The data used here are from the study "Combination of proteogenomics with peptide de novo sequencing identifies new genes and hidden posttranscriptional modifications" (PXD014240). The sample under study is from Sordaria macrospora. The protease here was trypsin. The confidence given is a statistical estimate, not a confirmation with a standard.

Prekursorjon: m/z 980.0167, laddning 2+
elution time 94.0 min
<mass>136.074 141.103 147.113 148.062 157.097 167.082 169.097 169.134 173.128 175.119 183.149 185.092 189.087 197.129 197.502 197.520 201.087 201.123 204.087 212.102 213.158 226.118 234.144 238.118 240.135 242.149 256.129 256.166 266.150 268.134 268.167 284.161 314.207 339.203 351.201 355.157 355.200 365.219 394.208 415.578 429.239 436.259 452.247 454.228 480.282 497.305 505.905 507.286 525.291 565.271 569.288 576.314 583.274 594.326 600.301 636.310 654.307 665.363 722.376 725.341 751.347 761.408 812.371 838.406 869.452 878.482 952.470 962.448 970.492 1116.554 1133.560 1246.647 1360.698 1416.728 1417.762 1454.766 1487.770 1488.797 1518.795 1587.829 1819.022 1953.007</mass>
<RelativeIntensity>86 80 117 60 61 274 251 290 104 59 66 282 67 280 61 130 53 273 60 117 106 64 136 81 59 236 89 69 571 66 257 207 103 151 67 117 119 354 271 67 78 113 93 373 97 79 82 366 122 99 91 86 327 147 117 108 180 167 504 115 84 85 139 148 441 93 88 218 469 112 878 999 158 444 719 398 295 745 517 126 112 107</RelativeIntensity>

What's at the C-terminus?
Lysine (K)

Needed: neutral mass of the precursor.
1958.019 Da = 2 × (m/z − 1.00728).

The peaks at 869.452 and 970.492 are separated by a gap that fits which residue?
It works out to 101.040, which fits threonine (T) (residue mass 101.048).

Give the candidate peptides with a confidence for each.
- STPSVAGIIYTFGGQFVSK	0.99

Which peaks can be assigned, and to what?
y1 = 147.11 | y2 = 234.14 | y4 = 480.28 | y6 = 665.36 | y7 = 722.38 | y8 = 869.45 | y9 = 970.49 | y10 = 1133.56 | y11 = 1246.65 | b2 = 189.09 | b7 = 600.30 | b4-H2O = 355.16 | b5-H2O = 454.23 | int. AGI = 242.15 | int. PSV-H2O = 266.15 | int. PSV = 284.16 | int. PSVA = 355.20 | Imm-Y = 136.07

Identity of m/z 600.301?
What appears at m/z 600.301 is b7, namely the first 7 residues (STPSVAG), charge 1+.

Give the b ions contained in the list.
b2 and b7.